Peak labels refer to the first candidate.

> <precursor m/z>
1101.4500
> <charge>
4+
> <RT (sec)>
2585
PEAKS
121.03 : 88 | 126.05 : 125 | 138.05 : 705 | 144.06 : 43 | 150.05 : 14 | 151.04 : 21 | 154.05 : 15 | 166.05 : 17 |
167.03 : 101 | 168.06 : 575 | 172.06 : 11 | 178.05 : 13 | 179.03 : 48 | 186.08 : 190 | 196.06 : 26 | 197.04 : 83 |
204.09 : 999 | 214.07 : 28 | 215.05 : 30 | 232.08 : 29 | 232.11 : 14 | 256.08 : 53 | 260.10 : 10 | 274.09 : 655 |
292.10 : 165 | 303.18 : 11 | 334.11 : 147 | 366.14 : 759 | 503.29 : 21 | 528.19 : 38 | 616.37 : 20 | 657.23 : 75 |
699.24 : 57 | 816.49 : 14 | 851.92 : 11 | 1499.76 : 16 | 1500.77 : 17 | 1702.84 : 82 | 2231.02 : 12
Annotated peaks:
303.18	y2
503.29	y4
616.37	y5
816.49	y7
260.10	b2
232.11	a2
138.05	ox HexNAc fragment
144.06	ox HexNAc fragment
168.06	ox HexNAc-2H2O
186.08	ox HexNAc-H2O
204.09	ox HexNAc
274.09	ox NeuAc-H2O
292.10	ox NeuAc
366.14	ox HexHexNAc
528.19	ox Hex2HexNAc
657.23	ox HexHexNAcNeuAc
851.92	Y1 2+
1499.76	Y0
1702.84	Y1
1500.77	Y0 13C
Assignment: C[Carbamidomethyl]VYN[Glycan:HexNAc6Hex5NeuAc3]FSILTVQR with an M+1 precursor
How sure: 0.90
Modifications: carbamidomethylation on C1 and an N-glycan of composition HexNAc6Hex5NeuAc3 on N4 | Chemical formula: C178H285N27O98S | Monoisotopic mass: 4400.7868 Da | Matched intensity: 83% | Protein match: Lipocalin/cytosolic fatty-acid binding domain-containing protein (LOC100050100, A0A9L0RPN5) | Residues: 90-101 | Organism: Equus caballus | Measured neutral mass: 4401.771 Da (M+1 peak) | Stretches of unproven order: C1-V2, Y3-F5, S6-I7, T9-V10, Q11-R12

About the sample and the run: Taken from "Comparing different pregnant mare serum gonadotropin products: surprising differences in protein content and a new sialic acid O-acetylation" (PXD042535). This sample is of Equus caballus origin. The study compares the protein composition and the site-specific N-glycosylation of four commercial pregnant mare serum gonadotropin (equine chorionic gonadotropin) products by proteomics. Each product is one run, analysed for protein identification and glycopeptides. Experimental condition: material: pregnant mare serum gonadotropin product; product: company B. The protease here was trypsin. The peptides were measured on Q Exactive.